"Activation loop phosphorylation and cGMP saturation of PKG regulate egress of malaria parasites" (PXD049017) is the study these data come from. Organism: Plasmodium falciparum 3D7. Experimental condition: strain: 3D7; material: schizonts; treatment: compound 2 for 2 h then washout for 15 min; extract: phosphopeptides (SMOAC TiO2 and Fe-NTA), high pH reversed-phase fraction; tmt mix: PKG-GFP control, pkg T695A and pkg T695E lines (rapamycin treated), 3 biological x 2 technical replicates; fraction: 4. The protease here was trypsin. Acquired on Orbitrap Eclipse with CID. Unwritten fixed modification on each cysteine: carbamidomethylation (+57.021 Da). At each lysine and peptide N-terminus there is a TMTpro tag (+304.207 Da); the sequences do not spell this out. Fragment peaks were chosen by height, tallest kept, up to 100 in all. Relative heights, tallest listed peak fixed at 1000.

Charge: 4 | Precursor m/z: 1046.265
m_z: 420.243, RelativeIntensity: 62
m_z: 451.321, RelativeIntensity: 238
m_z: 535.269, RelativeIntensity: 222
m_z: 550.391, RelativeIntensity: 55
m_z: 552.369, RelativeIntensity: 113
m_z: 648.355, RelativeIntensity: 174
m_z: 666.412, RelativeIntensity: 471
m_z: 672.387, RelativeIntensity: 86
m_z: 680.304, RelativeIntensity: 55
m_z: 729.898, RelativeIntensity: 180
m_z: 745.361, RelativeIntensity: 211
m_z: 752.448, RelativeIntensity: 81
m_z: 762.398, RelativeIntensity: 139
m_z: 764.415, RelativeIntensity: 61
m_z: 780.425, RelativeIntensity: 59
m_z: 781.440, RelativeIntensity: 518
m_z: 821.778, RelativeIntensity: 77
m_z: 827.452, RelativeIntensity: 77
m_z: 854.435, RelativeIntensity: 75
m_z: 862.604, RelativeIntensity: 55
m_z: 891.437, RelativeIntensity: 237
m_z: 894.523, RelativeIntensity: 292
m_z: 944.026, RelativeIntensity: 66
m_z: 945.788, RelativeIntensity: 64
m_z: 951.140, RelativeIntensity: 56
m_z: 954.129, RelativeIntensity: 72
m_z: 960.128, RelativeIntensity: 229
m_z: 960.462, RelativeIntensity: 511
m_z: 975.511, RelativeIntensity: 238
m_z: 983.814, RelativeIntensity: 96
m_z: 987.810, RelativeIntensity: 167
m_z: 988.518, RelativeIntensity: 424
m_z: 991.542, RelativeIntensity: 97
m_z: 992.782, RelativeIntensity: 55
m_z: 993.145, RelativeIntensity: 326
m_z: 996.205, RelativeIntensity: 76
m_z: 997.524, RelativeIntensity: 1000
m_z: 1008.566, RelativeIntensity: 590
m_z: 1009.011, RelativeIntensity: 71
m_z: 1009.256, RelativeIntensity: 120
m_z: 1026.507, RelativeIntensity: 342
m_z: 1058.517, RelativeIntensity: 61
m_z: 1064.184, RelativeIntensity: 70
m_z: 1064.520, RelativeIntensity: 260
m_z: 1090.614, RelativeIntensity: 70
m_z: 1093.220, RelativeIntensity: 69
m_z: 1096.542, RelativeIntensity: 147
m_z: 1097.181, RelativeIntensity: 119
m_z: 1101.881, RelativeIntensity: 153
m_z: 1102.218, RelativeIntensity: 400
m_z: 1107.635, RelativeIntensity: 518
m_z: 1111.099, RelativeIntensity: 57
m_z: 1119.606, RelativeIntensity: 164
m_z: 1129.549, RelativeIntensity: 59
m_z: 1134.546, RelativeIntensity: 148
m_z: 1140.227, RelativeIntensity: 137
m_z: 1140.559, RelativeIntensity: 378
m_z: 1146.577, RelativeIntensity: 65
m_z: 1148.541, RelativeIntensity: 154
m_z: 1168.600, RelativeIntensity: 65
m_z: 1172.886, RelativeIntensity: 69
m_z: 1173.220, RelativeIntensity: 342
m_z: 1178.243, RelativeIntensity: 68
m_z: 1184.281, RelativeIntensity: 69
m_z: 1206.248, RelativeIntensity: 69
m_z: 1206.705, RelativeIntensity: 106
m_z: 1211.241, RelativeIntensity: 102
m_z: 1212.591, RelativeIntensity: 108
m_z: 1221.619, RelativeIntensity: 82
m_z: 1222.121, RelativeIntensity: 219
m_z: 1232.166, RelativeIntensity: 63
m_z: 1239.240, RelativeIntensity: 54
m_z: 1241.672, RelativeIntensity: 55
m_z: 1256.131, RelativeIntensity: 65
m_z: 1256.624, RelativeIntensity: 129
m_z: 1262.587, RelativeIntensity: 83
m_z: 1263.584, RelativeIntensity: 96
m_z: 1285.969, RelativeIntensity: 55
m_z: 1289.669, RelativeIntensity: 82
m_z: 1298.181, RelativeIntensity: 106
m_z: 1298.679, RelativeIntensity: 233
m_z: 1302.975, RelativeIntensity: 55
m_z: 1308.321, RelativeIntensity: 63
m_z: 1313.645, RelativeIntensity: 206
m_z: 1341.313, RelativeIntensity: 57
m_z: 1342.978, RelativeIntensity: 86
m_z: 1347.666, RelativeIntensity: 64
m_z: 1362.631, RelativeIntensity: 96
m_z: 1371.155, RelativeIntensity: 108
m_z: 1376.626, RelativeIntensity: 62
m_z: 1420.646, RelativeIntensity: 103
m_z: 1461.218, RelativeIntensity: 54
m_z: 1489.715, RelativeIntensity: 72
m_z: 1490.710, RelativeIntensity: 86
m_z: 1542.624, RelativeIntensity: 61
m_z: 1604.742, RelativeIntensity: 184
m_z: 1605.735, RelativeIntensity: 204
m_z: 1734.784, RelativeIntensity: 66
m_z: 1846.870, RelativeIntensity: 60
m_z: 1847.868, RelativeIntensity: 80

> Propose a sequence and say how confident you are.
DDINEEQNNIDEIYKS(ph)DDHVVNLDNTK, secure, 99%

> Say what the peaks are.
420.24 b1, 451.32 y1, 535.27 b2, 552.37 y2, 648.36 b3, 666.41 y3, 672.39 y9++, 729.90 y10++, 762.40 b4, 764.42 y4-NH3, 781.44 y4, 891.44 b5, 894.52 y5, 991.54 y6-NH3, 992.78 b19+++, 1008.57 y6, 1090.61 y7-NH3, 1107.64 y7, 1119.61 y14-H3PO4++, 1134.55 b23+++, 1148.54 b7, 1168.60 y14++, 1172.89 b24+++, 1206.71 y8, 1221.62 b15++, 1222.12 b15++ isotope, 1256.13 b16-H3PO4++, 1256.62 b16-H3PO4++ isotope, 1262.59 b8, 1263.58 b8 isotope, 1289.67 y16++, 1298.18 y17-H3PO4++, 1298.68 y17-H3PO4++ isotope, 1313.65 b17-H3PO4++, 1362.63 b17++, 1371.16 b18-H3PO4++, 1376.63 b9, 1489.72 b10, 1490.71 b10 isotope, 1604.74 b11, 1605.74 b11 isotope, 1846.87 b13, 1847.87 b13 isotope

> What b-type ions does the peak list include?
b1, b2, b3, b4, b5, b7, b8, b9, b10, b11, b13, b15, b17, b19, b23 and b24.

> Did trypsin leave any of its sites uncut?
Yes, 1; the enzyme did not cut after K15.

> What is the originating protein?
Myosin E, putative (PF3D7_0613900, C6KSY1), residues 1487 to 1513.